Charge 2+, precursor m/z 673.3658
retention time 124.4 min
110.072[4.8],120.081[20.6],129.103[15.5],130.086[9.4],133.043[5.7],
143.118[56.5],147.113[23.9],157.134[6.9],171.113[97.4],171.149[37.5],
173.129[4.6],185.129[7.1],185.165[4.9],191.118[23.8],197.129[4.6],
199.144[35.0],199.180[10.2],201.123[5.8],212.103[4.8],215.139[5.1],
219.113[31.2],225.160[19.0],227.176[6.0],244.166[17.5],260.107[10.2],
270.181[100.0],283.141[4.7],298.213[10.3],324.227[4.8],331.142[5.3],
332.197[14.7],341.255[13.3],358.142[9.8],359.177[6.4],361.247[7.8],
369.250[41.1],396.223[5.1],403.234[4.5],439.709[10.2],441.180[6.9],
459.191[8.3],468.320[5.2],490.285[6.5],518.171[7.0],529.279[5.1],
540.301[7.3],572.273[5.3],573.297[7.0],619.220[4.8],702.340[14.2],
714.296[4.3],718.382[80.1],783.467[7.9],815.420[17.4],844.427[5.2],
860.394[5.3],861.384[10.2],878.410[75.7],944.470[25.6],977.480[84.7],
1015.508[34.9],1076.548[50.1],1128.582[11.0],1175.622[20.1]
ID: AVVVVC[Carbamidomethyl]PMETIK [0.99]
Modifications: carbamidomethylation on C6
Chemical formula: C59H104N14O17S2
Theoretical neutral mass: 1344.7145 Da
Intensity explained: 71%
Species: Homo sapiens
Neutral mass: 1344.717 Da
Order not fixed by the main ion series: A1-V2, P7-M8, T10-I11
Annotation: 129.103 -> y1-18; 130.086 -> y1-17; 133.043 -> Imm-C(cam); 143.118 -> a2; 147.113 -> y1; 171.113 -> b2; 171.149 -> internal VV-28; 197.129 -> internal TI-18; 199.144 -> internal VV; 215.139 -> internal TI; 260.107 -> internal VC[Carbamidomethyl]; 270.181 -> b3; 298.213 -> internal VVV; 341.255 -> a4; 358.142 -> internal PME; 359.177 -> internal VVC[Carbamidomethyl]; 361.247 -> y3; 369.250 -> b4; 439.709 -> y7^2; 459.191 -> internal PMET; 468.320 -> b5; 490.285 -> y4; 518.171 -> internal C[Carbamidomethyl]PME; 572.273 -> internal PMETI; 718.382 -> y6; 860.394 -> y7-18; 861.384 -> y7-17; 878.410 -> y7; 977.480 -> y8; 1076.548 -> y9; 1175.622 -> y10

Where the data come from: Organism: Homo sapiens. The sample: method: Q Exactive, LC-MS/MS. The technique used to fragment the peptides was HCD.